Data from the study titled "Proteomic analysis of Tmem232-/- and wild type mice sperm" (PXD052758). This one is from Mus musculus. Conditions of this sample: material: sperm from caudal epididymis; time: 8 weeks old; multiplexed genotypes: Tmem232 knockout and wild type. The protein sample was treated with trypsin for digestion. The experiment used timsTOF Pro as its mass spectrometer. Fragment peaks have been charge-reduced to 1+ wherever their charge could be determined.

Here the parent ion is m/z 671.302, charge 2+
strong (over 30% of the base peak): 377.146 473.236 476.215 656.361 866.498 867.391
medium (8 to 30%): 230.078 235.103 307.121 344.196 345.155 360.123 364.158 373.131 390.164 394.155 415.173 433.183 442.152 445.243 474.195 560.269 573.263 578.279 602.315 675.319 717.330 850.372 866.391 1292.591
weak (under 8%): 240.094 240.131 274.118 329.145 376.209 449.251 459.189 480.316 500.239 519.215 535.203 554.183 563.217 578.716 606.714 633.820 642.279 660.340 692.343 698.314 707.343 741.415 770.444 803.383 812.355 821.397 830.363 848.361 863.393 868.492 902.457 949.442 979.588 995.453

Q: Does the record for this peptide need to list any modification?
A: No reportable modification.

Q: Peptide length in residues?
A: 12 residues in total.

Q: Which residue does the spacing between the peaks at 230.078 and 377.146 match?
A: The match is phenylalanine (F): gap 147.068, residue mass 147.068.

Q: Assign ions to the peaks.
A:
- y4, 394.155
- y8, 866.391
- b2 +ND, 230.078
- b3 +F, 377.146
- b4 +V, 476.215
- b5 +P, 573.263
- b3-17, 360.123
- b4-17, 459.189
- FVP internal, 344.196
- PVFES internal, 560.269

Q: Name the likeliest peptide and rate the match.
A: NDFVPVFESSSN, probability 0.99

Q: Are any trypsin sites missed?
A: There are none.

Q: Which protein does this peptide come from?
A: CUB and zona pellucida-like domain-containing protein 1 (Cuzd1, P70412), residues 110 to 121.